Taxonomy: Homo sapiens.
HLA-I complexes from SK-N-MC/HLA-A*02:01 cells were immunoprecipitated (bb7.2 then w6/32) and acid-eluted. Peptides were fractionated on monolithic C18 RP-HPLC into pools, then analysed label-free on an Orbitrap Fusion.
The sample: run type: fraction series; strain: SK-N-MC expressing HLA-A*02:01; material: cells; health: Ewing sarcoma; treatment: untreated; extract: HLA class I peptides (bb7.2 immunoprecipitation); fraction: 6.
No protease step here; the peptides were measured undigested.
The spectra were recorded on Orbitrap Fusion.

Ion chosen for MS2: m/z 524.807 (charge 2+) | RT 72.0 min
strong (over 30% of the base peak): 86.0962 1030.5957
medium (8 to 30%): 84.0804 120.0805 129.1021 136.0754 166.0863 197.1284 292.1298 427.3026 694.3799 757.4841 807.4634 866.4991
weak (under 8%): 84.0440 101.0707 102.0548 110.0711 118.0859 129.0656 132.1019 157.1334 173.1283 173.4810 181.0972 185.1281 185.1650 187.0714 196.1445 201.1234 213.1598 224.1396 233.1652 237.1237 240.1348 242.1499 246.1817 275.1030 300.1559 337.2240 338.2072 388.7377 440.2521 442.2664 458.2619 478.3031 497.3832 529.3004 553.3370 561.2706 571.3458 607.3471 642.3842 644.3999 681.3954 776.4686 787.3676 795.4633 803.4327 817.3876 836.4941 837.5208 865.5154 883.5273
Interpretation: QLLSEKIAF
Confidence in the match: secure
Mods: none | Backbone bonds with an ion: 6 of 8 | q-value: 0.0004 | Source protein: Fez family zinc finger protein 1 (FEZF1, A0PJY2) | Residues: 235-243 | Measured neutral mass: 1047.599 Da | Order not shown by the fragments: Q1-L2, K6-I7
Fragment matches: Imm-E-H2O at 84.0440, Imm-K-NH3 at 84.0804, Imm-L/I at 86.0962, a1 at 101.0707, Imm-E at 102.0548, Imm-F at 120.0805, y1 at 166.0863, b2-H2O at 224.1396, y2 at 237.1237, b2 at 242.1499, b3-H2O at 337.2240, b3-NH3 at 338.2072, b4 at 442.2664, int LSEK at 458.2619, y4 at 478.3031, y5 at 607.3471, b6-H2O at 681.3954, y6 at 694.3799, b7-NH3 at 795.4633, y7 at 807.4634, b8-H2O at 865.5154, b8-NH3 at 866.4991, b8 at 883.5273